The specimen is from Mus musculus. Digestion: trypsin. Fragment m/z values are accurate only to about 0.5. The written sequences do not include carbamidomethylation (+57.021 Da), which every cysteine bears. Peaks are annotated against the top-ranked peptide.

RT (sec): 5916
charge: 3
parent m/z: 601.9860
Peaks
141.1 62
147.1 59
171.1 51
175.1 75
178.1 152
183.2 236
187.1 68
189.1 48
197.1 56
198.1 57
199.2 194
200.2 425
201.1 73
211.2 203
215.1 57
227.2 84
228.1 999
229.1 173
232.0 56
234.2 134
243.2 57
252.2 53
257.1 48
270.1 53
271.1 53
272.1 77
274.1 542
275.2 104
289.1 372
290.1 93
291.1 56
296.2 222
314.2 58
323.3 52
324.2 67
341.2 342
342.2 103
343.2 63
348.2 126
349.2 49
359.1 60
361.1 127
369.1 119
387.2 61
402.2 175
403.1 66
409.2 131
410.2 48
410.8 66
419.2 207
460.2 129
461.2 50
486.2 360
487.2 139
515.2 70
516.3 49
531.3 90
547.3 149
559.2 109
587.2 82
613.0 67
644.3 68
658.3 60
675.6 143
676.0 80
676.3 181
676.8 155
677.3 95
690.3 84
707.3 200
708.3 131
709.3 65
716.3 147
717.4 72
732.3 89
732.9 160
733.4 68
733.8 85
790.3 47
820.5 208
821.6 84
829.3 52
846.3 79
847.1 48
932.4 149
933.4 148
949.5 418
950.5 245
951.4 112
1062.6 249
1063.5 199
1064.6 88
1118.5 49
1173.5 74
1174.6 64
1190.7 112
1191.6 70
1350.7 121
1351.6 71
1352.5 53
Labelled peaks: y1 +K at 147.1; y2 +S at 234.2; y3 +N at 348.2; y4 +A at 419.2; y5 +K at 547.3; y6 +C at 707.3; y7 +I at 820.5; y7^2 at 410.8; y8 +E at 949.5; y9 +I at 1062.6; y10 +Q at 1190.7; y11 +C at 1350.7; y11^2 at 676.3; y12^2 +L at 732.3; b2 +IN at 228.1; b3 +L at 341.2; y6-NH3 at 690.3; y8-NH3 at 932.4; b2-NH3 at 211.2; b3-H2O at 323.3; b3-NH3 at 324.2; a2 at 200.2; y5^2 or y7^3 at 274.1; y7+i at 821.6; y8+i at 950.5; y9+i at 1063.5; y10+i at 1191.6; y11+i at 1351.6
ID: INLLCQIEICKANSK
Assignment confidence: 0.99
Modified residues: only the fixed ones | Formula: C76H134N22O24S2 | Calculated mass: 1802.9383 Da | Mass error: -1.2 ppm | From protein: Leukemia inhibitory factor receptor (Lifr, P42703) | Position in protein: 457-471 | Organism: Mus musculus | Neutral mass: 1802.936 Da